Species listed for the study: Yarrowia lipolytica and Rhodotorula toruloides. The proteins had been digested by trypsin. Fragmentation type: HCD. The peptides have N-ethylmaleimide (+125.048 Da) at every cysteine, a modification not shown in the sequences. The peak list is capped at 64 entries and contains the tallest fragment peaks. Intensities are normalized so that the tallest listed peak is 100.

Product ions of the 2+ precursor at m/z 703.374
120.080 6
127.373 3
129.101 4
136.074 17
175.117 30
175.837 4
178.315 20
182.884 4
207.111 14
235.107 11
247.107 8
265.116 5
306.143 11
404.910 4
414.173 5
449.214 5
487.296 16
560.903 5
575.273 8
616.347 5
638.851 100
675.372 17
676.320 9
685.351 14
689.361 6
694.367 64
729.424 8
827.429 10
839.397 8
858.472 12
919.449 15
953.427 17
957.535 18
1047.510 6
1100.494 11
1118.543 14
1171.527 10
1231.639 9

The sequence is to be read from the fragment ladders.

Precursor record: m/z 703.374 | charge 2+ | neutral mass 1404.733 Da.

From a start of water plus a proton (19.018), the y ions read from the C-terminal end:
y1 175.117: +156.099 = R
y 487.296: +312.179 = an unread stretch
y 616.347: +129.051 = E
y 729.424: +113.077 = L/I
y 858.472: +129.048 = E
y 957.535: +99.063 = V
Difference between MH+ and the last y ion: 448.21 = an unread stretch

b-ion ladder, read starting at the N-terminus, from a single proton (1.007):
b 449.214: +448.207 = an unread stretch
b 919.449: +470.235 = an unread stretch
b 1047.510: +128.061 = Q
b 1118.543: +71.033 = A
b 1231.639: +113.096 = L/I
Mass difference, last b ion to MH+ minus H2O: 156.09 = R

Putting the steps together: [448.207]VELEQALR. This is not a full sequence. Mass does not tell L from I, so L stands for either.

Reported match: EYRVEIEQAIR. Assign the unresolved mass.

Gap 448.207 -> EYR (448.207)
The whole peptide comes to 1404.736 Da, against 1404.733 measured.

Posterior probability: 99%
Annotation:
Imm-Y: 136.07
y1+: 175.12
a2+: 265.12
b3+: 449.21
y4+: 487.30
y5+: 616.35
y10++: 638.85
precursor-H2O++: 694.37
y6+: 729.42
y7+: 858.47
b7+: 919.45
y8+: 957.54
b8+: 1047.51
b9+: 1118.54
b10+: 1231.64